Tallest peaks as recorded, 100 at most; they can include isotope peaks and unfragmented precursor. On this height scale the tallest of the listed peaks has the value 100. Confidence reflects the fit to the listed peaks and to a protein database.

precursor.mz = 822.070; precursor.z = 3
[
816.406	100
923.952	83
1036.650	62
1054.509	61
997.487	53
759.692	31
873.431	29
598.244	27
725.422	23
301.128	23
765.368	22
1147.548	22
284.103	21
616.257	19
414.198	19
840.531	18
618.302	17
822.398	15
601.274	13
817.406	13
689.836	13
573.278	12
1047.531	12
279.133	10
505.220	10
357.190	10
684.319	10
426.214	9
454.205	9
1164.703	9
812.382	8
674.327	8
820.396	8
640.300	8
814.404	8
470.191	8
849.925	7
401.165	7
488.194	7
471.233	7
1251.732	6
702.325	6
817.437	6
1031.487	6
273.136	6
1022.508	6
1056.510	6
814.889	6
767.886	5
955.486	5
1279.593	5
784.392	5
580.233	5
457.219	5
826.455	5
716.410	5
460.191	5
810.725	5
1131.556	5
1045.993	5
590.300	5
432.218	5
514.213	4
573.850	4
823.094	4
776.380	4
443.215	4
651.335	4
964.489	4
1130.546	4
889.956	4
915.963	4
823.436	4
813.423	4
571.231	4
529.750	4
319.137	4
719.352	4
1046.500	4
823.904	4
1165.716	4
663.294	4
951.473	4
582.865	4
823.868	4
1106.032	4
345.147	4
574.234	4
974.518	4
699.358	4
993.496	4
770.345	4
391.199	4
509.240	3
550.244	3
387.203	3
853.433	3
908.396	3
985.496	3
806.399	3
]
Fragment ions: 273.136 (internal WN-28) | 301.128 (internal WN) | 357.190 (b3) | 454.205 (b4-17) | 471.233 (b4) | 601.274 (b5-17) | 618.302 (b5) | 640.300 (y10(2+)) | 689.836 (y11(2+)) | 702.325 (b6-17) | 719.352 (b6) | 765.368 (y19(3+)) | 767.886 (y13(2+)) | 816.406 (y14(2+)) | 873.431 (y15(2+)) | 923.952 (y16(2+)) | 997.487 (y17(2+)) | 1022.508 (y18-64(2+)) | 1045.993 (y18-17(2+)) | 1046.500 (y18-17(2+)+i) | 1054.509 (y18(2+)) | 1147.548 (y19(2+)) | 1279.593 (y10)
Proposed peptide: GIWNFTNPGVVSHNEILEM(+15.99)YK
Confidence: near certain
Other possibilities: n/a
Modified residues: oxidation on M19; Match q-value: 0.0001; Precursor neutral mass: 2463.188 Da

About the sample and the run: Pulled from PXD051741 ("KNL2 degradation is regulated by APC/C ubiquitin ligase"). The biological source of the sample is Arabidopsis thaliana. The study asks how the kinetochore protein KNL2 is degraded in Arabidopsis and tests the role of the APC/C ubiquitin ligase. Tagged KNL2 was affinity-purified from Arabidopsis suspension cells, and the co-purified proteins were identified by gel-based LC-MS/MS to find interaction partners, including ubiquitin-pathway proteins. The sample: extract: IgG bead affinity purification, in-gel tryptic digest. Proteins were subjected to digestion with trypsin. The measurements were made on maXis.